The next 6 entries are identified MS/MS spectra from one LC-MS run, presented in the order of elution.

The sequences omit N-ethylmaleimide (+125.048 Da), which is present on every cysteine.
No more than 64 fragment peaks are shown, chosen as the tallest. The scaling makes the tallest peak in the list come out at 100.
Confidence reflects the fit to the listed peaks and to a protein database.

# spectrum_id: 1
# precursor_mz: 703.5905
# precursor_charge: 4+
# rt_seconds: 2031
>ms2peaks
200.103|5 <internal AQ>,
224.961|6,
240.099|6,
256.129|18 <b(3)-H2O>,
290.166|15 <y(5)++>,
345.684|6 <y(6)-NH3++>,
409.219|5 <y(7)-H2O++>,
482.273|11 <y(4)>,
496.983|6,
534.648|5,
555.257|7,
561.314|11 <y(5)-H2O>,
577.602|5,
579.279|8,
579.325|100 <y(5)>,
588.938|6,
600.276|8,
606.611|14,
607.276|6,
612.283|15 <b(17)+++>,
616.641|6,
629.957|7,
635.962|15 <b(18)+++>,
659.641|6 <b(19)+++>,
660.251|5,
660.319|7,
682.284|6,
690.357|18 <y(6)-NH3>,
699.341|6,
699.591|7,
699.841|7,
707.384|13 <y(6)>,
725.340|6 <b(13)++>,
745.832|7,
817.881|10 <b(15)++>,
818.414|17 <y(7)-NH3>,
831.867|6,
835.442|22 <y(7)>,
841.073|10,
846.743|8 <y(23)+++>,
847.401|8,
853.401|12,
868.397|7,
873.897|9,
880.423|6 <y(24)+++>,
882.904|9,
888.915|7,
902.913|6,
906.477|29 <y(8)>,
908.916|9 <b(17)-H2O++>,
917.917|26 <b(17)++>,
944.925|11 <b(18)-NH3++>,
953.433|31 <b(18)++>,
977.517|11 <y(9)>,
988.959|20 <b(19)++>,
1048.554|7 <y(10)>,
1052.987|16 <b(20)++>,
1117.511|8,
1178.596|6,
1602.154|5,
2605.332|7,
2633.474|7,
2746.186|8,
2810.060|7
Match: ATTPDRPNHTKDDNAEAAAQQPPHTK
Conf.: fairly confident, 90%
Mods: none; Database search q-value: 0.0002

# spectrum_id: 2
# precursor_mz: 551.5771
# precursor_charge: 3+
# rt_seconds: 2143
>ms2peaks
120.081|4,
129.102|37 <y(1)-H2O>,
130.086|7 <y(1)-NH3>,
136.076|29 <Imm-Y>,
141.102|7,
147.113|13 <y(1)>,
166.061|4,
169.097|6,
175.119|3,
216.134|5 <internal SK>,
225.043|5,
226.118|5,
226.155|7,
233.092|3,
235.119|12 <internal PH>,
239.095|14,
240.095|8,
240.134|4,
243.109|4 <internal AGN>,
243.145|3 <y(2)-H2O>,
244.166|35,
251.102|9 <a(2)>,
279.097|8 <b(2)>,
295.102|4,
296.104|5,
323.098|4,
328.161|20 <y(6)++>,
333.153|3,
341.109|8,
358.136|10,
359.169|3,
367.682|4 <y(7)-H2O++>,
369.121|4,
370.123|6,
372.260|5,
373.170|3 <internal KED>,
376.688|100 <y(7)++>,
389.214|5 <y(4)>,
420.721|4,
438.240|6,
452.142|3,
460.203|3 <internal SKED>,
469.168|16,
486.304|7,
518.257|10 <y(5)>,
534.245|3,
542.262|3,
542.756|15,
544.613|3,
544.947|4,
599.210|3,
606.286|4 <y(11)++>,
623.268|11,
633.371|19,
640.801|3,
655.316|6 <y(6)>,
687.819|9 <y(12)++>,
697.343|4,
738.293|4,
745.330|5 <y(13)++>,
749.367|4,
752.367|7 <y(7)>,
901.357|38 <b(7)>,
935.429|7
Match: YDYSKEDPHEAGNK
Conf.: confident, 99%
Mods: none; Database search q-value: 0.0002

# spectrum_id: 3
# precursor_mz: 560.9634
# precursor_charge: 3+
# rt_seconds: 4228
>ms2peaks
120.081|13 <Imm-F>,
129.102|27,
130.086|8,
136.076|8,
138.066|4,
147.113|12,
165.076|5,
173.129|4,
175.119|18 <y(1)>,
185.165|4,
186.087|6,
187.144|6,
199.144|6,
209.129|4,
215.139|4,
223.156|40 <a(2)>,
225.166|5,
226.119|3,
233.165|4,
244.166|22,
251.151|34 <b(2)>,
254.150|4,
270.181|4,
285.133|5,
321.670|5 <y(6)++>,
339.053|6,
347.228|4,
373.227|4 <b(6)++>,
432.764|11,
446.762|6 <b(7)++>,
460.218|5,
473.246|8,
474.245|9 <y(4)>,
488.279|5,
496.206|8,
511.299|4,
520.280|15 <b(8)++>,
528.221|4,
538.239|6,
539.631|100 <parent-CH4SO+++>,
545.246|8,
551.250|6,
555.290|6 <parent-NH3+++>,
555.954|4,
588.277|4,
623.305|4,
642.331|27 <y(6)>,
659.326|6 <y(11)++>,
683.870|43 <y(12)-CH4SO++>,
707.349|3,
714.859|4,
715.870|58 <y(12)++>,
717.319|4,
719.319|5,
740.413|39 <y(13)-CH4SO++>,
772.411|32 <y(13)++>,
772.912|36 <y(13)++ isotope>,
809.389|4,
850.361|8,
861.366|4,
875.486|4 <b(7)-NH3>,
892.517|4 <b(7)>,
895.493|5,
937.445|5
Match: HLIRPQFM(+15.99)PANGQR
Conf.: confident, 99%
Mods: oxidation on M8; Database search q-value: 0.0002

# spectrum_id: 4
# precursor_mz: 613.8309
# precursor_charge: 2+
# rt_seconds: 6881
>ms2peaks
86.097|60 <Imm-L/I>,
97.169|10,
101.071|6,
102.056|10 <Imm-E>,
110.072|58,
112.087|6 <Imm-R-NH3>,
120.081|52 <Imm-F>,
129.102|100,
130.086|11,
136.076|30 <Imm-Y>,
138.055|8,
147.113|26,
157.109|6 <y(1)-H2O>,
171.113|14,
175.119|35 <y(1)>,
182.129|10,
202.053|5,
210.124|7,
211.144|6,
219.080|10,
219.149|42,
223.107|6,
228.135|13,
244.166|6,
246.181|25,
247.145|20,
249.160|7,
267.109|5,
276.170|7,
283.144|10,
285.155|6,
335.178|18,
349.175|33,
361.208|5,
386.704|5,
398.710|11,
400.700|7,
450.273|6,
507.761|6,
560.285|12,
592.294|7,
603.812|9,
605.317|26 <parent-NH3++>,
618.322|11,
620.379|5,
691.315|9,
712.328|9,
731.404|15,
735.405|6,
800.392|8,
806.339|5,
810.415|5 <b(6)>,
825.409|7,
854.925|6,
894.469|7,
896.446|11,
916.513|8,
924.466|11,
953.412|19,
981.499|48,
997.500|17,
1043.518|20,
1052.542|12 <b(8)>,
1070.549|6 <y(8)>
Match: RTYELFLER
Conf.: fairly confident, 85%
Mods: none; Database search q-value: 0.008

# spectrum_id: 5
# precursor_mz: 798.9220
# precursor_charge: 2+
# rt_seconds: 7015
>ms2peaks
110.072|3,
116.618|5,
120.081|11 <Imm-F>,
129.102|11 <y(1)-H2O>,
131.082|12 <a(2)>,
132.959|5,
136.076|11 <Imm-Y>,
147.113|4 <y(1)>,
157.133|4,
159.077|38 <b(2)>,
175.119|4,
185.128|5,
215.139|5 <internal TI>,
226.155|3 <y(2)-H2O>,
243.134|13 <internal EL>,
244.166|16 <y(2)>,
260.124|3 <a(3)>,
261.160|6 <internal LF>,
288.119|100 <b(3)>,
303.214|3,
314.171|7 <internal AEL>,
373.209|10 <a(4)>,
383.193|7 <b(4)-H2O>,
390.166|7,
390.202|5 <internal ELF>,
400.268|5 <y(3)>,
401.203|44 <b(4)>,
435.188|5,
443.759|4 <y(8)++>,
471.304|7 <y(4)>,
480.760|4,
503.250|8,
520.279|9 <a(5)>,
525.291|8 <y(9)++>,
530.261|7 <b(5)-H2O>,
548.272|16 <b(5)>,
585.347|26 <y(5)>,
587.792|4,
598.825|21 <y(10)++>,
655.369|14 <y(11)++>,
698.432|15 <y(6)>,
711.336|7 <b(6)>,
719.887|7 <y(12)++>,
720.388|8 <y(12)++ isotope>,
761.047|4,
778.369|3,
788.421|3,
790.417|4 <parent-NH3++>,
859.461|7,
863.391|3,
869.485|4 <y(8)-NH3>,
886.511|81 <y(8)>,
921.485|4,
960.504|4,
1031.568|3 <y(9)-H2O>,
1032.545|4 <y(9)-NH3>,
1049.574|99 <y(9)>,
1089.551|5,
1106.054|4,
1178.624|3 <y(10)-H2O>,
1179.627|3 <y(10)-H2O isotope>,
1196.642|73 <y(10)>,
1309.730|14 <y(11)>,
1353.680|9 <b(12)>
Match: SAELFYSTINARPK
Conf.: confident, 99%
Mods: none; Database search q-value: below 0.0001

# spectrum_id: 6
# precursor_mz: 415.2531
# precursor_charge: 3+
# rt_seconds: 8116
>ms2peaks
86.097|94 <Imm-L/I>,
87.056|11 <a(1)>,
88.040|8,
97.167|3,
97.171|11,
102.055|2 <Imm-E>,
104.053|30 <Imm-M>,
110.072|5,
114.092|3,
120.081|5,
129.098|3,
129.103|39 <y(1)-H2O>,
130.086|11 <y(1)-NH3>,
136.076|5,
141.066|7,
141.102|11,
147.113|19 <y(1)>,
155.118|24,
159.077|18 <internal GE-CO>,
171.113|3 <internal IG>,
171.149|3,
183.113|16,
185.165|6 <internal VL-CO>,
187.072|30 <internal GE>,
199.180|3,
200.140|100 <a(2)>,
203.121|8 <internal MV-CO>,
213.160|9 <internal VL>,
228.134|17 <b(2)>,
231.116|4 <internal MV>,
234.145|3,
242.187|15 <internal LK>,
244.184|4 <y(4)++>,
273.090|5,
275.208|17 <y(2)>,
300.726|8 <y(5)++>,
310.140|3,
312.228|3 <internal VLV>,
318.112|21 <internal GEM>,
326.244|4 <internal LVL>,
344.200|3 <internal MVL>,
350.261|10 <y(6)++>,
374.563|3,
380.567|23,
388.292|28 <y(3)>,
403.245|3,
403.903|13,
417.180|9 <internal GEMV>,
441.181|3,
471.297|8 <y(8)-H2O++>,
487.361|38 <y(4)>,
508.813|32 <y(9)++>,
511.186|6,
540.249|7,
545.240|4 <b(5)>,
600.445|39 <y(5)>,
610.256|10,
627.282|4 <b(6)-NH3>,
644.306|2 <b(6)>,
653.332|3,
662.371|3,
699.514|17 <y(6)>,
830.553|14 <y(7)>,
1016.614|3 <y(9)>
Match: NIGEMVLVLKK
Conf.: confident, 99%
Mods: none; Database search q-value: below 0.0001

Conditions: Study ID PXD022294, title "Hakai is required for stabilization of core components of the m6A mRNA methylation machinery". This one is from Drosophila melanogaster. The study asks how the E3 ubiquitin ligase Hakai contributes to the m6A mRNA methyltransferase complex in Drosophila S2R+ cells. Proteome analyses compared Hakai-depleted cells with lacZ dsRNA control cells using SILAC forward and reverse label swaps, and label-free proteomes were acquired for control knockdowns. Sample details: strain: S2R+; material: cells; genotype: control knockdown (lacZ dsRNA). The protease here was trypsin. The measurements used Q Exactive Plus as the mass spectrometer and HCD for fragmentation.